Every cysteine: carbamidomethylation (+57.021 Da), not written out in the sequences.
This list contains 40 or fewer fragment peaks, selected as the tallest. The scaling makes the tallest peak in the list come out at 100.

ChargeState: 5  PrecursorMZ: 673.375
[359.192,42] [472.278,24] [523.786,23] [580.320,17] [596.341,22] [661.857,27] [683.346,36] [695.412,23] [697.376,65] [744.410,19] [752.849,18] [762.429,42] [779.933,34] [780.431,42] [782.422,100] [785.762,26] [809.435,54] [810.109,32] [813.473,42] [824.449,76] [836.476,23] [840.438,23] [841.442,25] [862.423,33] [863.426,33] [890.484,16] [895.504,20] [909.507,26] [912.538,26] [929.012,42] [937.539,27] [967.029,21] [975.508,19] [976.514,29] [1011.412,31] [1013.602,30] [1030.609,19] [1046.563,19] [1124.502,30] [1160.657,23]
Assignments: 762.43: y6 | 909.51: y7 +F | 1046.56: y8 +H | 523.79: y8²⁺ | 580.32: y9²⁺ +L | 661.86: y10²⁺ +Y | 697.38: y11²⁺ +A | 782.42: y13²⁺ +GL | 967.03: y17²⁺ | 785.76: y21³⁺ | 809.44: y22³⁺ +A | 596.34: b5 | 695.41: b6 +V | 824.45: b7 +E | 937.54: b8 +I | 744.41: b14²⁺ | 779.93: b15²⁺ +A | 836.48: b16²⁺ +L | 929.01: b18²⁺ +QG | 780.43: b15²⁺ 13C
Sequences that fit:
  KPLQEVEIAAITHGALQGLAYLHFHSLIHR | 99%
Calculated monoisotopic mass: 3361.8411 Da | Bond coverage: 17 of 29 | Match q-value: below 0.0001 | Protein's organism: Mus musculus | Neutral mass: 3361.839 Da | Residues the ladder does not order: K1-E5, A10-H13, H25-R30
Probably co-isolated: VSFTVEVLLPDK (2+, m/z 673.88): 359.19: y3 | 472.28: y4 | 813.47: y7 | 912.54: y8 | 1160.66: y10

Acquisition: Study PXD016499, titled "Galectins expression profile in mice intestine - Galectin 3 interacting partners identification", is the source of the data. Biological source: Mus musculus. The sample: strain: C57BL/6; material: jejunum enterocytes. The protein sample was treated with trypsin for digestion. Fragmentation = HCD.